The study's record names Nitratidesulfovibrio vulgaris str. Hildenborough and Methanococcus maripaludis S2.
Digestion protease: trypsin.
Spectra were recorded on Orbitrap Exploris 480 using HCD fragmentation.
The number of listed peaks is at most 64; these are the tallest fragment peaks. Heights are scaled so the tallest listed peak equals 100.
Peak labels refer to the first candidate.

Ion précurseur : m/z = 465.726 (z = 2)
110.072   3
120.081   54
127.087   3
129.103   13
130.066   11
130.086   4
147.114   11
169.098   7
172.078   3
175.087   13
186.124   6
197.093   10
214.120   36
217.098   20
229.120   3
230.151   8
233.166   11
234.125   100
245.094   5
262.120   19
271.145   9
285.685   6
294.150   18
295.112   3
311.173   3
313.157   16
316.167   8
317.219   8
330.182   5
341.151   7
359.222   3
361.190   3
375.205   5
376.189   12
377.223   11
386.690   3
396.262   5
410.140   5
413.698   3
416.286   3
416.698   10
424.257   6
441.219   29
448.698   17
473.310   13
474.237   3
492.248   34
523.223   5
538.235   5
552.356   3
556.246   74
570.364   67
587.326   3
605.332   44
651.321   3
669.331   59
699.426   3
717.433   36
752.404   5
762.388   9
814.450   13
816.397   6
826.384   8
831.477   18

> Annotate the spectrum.
y1 at 147.114, y2 at 294.150, y3 at 441.219, y4 at 556.246, y5 at 669.331, y6 at 816.397, b2 at 262.120, b3 at 375.205, y1-18 at 129.103, y1-17 at 130.086, y2-64 at 230.151, y3-64 at 377.223, y4-64 at 492.248, y4-18 at 538.235, y5-64 at 605.332, y5-18 at 651.321, y6-64 at 752.404, b2-17 at 245.094, a2 at 234.125, int(ID) at 229.120, int(FM[Oxidation]) at 295.112, int(FID) at 376.189, int(DFM[Oxidation]) at 410.140, int(IDFM[Oxidation]) at 523.223, Imm-F at 120.081

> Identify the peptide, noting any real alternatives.
NFIDFM[Oxidation]K
Estimated confidence: 99%
Apparently also in the isolation window: VNFPGVGLK, 2+, precursor 465.78. Ions: b2 at 214.120, y3 at 317.219, b3 at 361.190, y4 at 416.286, y5 at 473.310, y6 at 570.364, y7 at 717.433, y8 at 831.477